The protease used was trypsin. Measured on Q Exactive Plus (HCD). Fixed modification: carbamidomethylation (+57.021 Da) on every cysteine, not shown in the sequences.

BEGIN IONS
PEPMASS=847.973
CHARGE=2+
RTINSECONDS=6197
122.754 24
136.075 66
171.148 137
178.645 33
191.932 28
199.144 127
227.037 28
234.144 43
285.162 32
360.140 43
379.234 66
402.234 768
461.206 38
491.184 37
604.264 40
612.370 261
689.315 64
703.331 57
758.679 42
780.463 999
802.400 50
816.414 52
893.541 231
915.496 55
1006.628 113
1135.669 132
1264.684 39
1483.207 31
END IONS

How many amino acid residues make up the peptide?
The peptide has 16 residues.

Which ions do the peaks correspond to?
234.144: y(2) +SK
402.234: y(4) +PA
612.370: y(6) +PI
780.463: y(8) +PA
893.541: y(9) +L
1006.628: y(10) +L
1135.669: y(11) +E
199.144: b(2) +VV
689.315: b(6)
802.400: b(7) +L
171.148: a(2)
360.140: internal TEE
379.234: internal LPAP
461.206: internal VMTE

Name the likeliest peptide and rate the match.
VVMTEELLPAPIPASK
Confidence in the match: 0.99

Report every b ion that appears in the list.
b2, b6 and b7.

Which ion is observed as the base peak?
At m/z 780.463 the ion is y(8), which denotes the last 8 residues (PAPIPASK), charge 1+.

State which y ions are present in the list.
y2, y4, y6, y8, y9, y10 and y11.